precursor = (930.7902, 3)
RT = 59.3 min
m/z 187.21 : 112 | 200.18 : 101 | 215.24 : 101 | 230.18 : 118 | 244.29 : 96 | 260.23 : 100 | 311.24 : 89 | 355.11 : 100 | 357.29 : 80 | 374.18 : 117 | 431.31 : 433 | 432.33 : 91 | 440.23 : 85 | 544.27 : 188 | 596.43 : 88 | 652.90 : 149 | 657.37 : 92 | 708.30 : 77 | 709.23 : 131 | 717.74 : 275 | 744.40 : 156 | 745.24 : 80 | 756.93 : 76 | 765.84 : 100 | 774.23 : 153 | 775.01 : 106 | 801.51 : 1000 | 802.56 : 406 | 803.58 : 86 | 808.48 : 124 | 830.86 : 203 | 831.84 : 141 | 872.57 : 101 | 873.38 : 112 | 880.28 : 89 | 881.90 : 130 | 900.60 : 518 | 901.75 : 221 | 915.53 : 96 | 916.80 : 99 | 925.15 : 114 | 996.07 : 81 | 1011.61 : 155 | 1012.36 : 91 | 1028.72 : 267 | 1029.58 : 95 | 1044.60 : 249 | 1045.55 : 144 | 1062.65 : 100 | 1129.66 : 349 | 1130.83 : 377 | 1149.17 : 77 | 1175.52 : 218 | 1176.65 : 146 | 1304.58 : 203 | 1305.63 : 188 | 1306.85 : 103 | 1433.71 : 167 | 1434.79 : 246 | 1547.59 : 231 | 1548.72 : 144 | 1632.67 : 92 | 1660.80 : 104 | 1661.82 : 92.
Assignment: ITNDAREDEMEENLTQVGSILGNLK via the M+1 peak (85%)
Elemental formula: C115H193N33O45S
Calculated monoisotopic mass: 2788.3549 Da
Matched intensity: 71%
Backbone bonds with an ion: 17 of 24
From protein: Synaptosomal-associated protein 23 (SNAP23, O00161)
Protein positions: 143-167
Taxon: Homo sapiens
Residues whose order the peaks leave open: I1-T2, N3-D8, L24-K25
Labelled peaks: [(187.21, "a2"), (215.24, "b2"), (260.23, "y2"), (311.24, "b3-H2O"), (357.29, "y3-NH3"), (374.18, "y3"), (431.31, "y4"), (432.33, "y4 13C"), (544.27, "y5"), (652.90, "b11^2+"), (657.37, "y6"), (708.30, "b12-H2O^2+"), (717.74, "b12^2+"), (744.40, "y7"), (745.24, "y7 13C"), (774.23, "b13^2+"), (801.51, "y8"), (802.56, "y8 13C"), (830.86, "b14^2+"), (872.57, "b15-H2O^2+"), (900.60, "y9"), (901.75, "y9 13C"), (915.53, "b8"), (1011.61, "y10-NH3"), (1028.72, "y10"), (1029.58, "y10 13C"), (1044.60, "b9"), (1045.55, "b9 13C"), (1129.66, "y11"), (1175.52, "b10"), (1176.65, "b10 13C"), (1304.58, "b11"), (1305.63, "b11 13C"), (1433.71, "b12"), (1547.59, "b13"), (1548.72, "b13 13C"), (1660.80, "b14"), (1661.82, "b14 13C")]

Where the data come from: Species in the dataset: Homo sapiens and Human coronavirus OC43. Digestion was done with trypsin. Instrument: Orbitrap Fusion Lumos, HCD. Low-resolution MS/MS; allow 0.5 m/z on fragment masses.